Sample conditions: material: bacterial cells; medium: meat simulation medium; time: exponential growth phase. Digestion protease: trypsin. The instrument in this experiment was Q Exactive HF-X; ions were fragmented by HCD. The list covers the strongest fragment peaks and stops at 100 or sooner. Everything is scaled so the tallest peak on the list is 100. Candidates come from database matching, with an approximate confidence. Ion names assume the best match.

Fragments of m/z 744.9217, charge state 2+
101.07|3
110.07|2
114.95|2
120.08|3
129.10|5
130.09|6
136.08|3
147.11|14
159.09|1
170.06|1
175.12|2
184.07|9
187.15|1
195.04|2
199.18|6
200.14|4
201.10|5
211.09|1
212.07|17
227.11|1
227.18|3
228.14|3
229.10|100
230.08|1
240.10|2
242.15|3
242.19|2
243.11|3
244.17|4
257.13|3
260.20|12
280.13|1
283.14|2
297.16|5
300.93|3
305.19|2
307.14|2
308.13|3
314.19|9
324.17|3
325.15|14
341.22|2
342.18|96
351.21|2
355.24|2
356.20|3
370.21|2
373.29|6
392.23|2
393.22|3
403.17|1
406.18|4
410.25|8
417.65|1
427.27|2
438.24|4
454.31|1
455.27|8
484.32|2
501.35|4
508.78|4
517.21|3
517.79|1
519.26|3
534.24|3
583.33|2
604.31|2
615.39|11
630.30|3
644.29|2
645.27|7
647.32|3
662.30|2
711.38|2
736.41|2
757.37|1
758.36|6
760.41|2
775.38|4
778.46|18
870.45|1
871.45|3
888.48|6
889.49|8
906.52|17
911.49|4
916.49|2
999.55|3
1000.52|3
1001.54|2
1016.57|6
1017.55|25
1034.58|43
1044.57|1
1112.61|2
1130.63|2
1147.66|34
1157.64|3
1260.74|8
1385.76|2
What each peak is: {"147.11": "y1", "260.20": "y2", "373.29": "y3", "501.35": "y4", "615.39": "y5", "778.46": "y6", "906.52": "y7", "1034.58": "y8", "517.79": "y8 2+", "1147.66": "y9", "1260.74": "y10", "229.10": "b2", "342.18": "b3", "455.27": "b4", "583.33": "b5", "711.38": "b6", "129.10": "y1-H2O", "130.09": "y1-NH3", "242.19": "y2-H2O", "484.32": "y4-NH3", "889.49": "y7-NH3", "1017.55": "y8-NH3", "1130.63": "y9-NH3", "211.09": "b2-H2O", "212.07": "b2-NH3", "324.17": "b3-H2O", "325.15": "b3-NH3", "438.24": "b4-NH3", "201.10": "a2", "314.19": "a3", "427.27": "a4", "736.41": "precursor-NH3 2+", "199.18": "LI-CO internal", "200.14": "NL-CO internal", "227.18": "LI internal", "228.14": "NL internal", "242.15": "IQ internal", "243.11": "NQ internal", "257.13": "QQ internal", "341.22": "NLI internal", "355.24": "LIQ internal", "356.20": "NQI internal", "370.21": "IQQ internal", "406.18": "QYN internal", "519.26": "YNQI internal", "534.24": "QQYN internal", "101.07": "imm Q", "136.08": "imm Y"}
Suggested sequence: NNLIQQYNQILK
P(correct): 0.99
Theoretical neutral mass: 1487.8096 Da
Intensity explained: 79%
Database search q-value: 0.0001
Observed mass: 1487.829 Da